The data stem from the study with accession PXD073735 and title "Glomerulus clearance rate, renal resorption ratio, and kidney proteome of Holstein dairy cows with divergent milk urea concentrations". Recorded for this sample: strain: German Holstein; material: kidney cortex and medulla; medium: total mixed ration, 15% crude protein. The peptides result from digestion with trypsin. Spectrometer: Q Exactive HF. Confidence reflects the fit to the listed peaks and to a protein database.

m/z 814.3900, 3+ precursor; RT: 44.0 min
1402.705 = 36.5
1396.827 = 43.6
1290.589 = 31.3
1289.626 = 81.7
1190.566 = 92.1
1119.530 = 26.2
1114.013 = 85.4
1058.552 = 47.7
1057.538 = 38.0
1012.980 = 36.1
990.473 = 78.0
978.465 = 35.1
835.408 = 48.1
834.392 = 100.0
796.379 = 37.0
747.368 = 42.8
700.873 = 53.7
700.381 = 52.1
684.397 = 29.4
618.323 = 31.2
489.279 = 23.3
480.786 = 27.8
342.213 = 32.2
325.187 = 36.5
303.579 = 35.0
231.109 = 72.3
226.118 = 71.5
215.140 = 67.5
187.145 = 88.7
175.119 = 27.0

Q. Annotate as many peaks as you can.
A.
175.119 y1 +R
489.279 y4 +SLN
618.323 y5 +E
747.368 y6 +E
834.392 y7 +S
990.473 y9 +GV
1119.530 y10 +E
1190.566 y11 +A
1289.626 y12 +V
1402.705 y13 +I
1012.980 y19(2+)
1114.013 y21(2+) +SD
215.140 b2 +LT
187.145 a2

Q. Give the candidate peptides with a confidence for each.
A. LTSDAANDNHIVAEGVSEESLNR
Estimated probability: 99%
Other contenders: none in contention